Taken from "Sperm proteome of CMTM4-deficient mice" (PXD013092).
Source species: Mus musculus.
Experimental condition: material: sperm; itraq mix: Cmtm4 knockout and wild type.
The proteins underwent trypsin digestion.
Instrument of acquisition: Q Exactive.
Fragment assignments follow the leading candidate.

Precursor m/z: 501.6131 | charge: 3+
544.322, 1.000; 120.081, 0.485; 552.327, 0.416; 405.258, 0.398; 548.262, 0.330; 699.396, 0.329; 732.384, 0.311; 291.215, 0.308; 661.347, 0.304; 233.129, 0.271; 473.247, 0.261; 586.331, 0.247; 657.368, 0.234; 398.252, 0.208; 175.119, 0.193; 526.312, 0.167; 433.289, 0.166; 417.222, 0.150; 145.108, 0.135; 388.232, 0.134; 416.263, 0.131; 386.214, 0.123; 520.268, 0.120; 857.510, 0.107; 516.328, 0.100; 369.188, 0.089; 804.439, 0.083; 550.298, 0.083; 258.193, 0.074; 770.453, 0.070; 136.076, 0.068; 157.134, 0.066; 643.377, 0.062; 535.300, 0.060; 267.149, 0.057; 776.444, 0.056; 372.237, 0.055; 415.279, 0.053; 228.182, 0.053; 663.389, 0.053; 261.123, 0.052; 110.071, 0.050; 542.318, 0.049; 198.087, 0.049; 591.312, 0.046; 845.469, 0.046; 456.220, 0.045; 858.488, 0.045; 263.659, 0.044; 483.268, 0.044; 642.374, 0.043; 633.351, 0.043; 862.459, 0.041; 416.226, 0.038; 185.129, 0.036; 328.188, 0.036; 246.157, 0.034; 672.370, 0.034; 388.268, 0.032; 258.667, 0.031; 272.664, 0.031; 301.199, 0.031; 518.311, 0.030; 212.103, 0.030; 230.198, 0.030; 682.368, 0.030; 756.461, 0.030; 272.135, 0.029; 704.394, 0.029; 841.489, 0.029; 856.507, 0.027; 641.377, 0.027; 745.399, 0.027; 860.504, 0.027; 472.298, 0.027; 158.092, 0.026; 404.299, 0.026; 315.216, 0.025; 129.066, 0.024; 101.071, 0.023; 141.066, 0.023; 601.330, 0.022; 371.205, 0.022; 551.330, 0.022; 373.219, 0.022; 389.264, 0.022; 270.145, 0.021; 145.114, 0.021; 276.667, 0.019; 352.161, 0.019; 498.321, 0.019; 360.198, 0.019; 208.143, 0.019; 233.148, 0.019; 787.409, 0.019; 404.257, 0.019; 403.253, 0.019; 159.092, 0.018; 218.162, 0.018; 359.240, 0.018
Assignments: 291.215 is y1 +K[iTRAQ4plex], 405.258 is y2 +N, 552.327 is y3 +F, 276.667 is y3²⁺, 699.396 is y4 +F, 862.459 is y5 +Y, 258.193 is b1 +[iTRAQ4plex]-L, 315.216 is b2 +G, 416.263 is b3 +T, 544.322 is b4 +Q, 641.377 is b5 +P, 804.439 is b6 +Y, 388.232 is y2-NH3, 535.300 is y3-NH3, 682.368 is y4-NH3, 398.252 is b3-H2O, 526.312 is b4-H2O, 787.409 is b6-NH3, 230.198 is a1, 388.268 is a3, 516.328 is a4, 776.444 is a6, 233.129 is int(PY-CO), 261.123 is int(PY), 101.071 is Q immonium, 120.081 is F immonium, 136.076 is Y immonium, 145.108 is cleaved tag
Proposed peptide: [iTRAQ4plex]-LGTQPYFFNK[iTRAQ4plex]
Confidence: 99%
Modifications: an iTRAQ 4-plex tag on the N-terminus and an iTRAQ 4-plex tag on K10
Chemical formula: C67[13C]6H107N15[15N]2O17
Theoretical neutral mass: 1501.8173 Da
Precursor error: +0.1 ppm
Backbone bonds with an ion: 9 of 9
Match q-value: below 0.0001
From protein: Metaxin-2 (Mtx2, O88441)
Residues: 197-206
Species: Mus musculus
Precursor neutral mass: 1501.817 Da
Order not fixed by the main ion series: none